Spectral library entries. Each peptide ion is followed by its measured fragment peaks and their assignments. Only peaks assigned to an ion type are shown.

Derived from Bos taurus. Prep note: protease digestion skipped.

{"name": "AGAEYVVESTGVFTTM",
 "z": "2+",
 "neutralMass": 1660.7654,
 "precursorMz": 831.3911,
 "peak_list": [[120.080,394,"immonium F"],[150.058,334,"y1"],[175.107,110,"internal-TT-CO"],[200.102,158,"b3"],[201.086,95,"internal-AE"],[203.102,335,"internal-TT"],[233.095,103,"y2-H2O"],[251.105,1000,"y2"],[258.106,111,"internal-GAE"],[293.112,91,"internal-EY"],[311.133,107,"b4-H2O"],[329.144,301,"b4"],[352.152,156,"y3"],[364.148,122,"internal-AEY"],[421.170,88,"internal-GAEY"],[464.213,196,"a5"],[481.211,98,"y4-H2O"],[492.207,484,"b5"],[499.219,177,"y4"],[563.279,244,"a6"],[591.275,821,"b6"],[662.350,101,"a7"],[690.342,402,"b7"],[819.383,320,"b8"],[843.392,106,"y8"],[906.418,117,"b9"],[1046.469,266,"b11-H2O"],[1064.484,188,"b11"],[1135.561,82,"a12"],[1145.543,128,"b12-H2O"],[1163.552,383,"b12"]]}
P(correct): 0.99

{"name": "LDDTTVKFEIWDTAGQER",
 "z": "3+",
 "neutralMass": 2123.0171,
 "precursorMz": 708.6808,
 "peak_list": [[120.080,31,"immonium F"],[159.091,364,"immonium W"],[175.119,39,"y1"],[201.123,119,"a2"],[217.081,43,"internal-DT"],[229.118,157,"b2"],[302.112,84,"internal-WD"],[344.144,83,"b3"],[415.196,29,"y3-NH3"],[445.192,45,"b4"],[472.713,44,"y8-H2O²⁺"],[489.240,514,"y4"],[518.296,99,"internal-KFEI"],[528.228,46,"b5-H2O"],[546.240,35,"b5"],[560.277,459,"y5"],[627.297,85,"b6-H2O"],[645.308,88,"b6"],[661.325,706,"y6"],[758.341,99,"y7-H2O"],[776.352,1000,"y7"],[920.465,59,"b8"],[944.418,90,"y8-H2O"],[962.430,754,"y8"],[1031.499,46,"b9-H2O"],[1049.512,592,"b9"],[1075.511,107,"y9"],[1134.598,87,"a10"],[1144.580,68,"b10-H2O"],[1162.596,743,"b10"],[1204.547,54,"y10"],[1348.674,117,"b11"],[1351.620,198,"y11"],[1463.690,145,"b12"],[1479.718,253,"y12"],[1564.747,49,"b13"],[1578.790,127,"y13"],[1679.836,193,"y14"],[1780.882,206,"y15"],[1877.892,176,"y16-H2O"],[1895.909,791,"y16"],[1992.922,183,"y17-H2O"],[2010.933,780,"y17"]]}
P(correct): 0.99

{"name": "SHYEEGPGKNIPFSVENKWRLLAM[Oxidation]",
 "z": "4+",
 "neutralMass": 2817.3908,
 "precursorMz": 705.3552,
 "peak_list": [[102.055,15,"immonium E"],[110.071,12,"immonium H"],[136.075,33,"immonium Y"],[166.053,38,"y1"],[186.123,28,"internal-GK"],[197.103,19,"a2"],[225.098,128,"b2"],[237.090,25,"y2"],[283.176,10,"internal-PGK"],[388.160,29,"b3"],[517.203,20,"b4"],[619.358,18,"y5"],[646.245,31,"b5"],[703.268,30,"b6"],[741.442,14,"y6-CH4SO"],[805.433,70,"y6"],[857.336,28,"b8"],[933.532,20,"y7"],[985.435,41,"b9"],[1047.574,53,"y8"],[1081.465,29,"b10-H2O"],[1099.483,86,"b10"],[1112.615,11,"y9-CH4SO"],[1176.617,37,"y9"],[1184.570,62,"a11"],[1195.542,14,"b11-NH3"],[1212.558,127,"b11"],[1542.847,58,"y13-CH4SO"],[1543.704,26,"b14"],[1589.820,46,"y13-NH3"],[1606.834,369,"y13"],[1719.909,33,"y14"],[1833.962,70,"y15"],[2019.088,19,"y17"],[2173.155,65,"y19"],[2431.237,66,"y21"],[2530.305,61,"y22-CH4SO"],[2576.270,29,"y22-H2O"],[2594.299,350,"y22"],[2653.338,53,"b23"],[2731.356,106,"y23"],[2818.390,1000,"prec"]]}
P(correct): 0.99

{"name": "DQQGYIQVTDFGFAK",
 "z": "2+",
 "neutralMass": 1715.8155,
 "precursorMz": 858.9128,
 "peak_list": [[101.071,267,"immonium Q"],[120.080,1000,"immonium F"],[129.102,480,"y1-H2O"],[136.075,436,"immonium Y"],[200.138,194,"y2-H2O"],[244.092,316,"b2"],[372.150,112,"b3"],[429.171,164,"b4"],[564.239,130,"a5"],[569.306,179,"y5"],[592.233,125,"b5"],[728.359,125,"y13-H2O²⁺"],[785.378,268,"y7"],[884.445,542,"y8"],[995.485,265,"y9-NH3"],[1012.506,795,"y9"],[1125.592,841,"y10"],[1288.652,145,"y11"],[1345.680,836,"y12"],[1456.705,207,"y13-NH3"]]}
P(correct): 0.99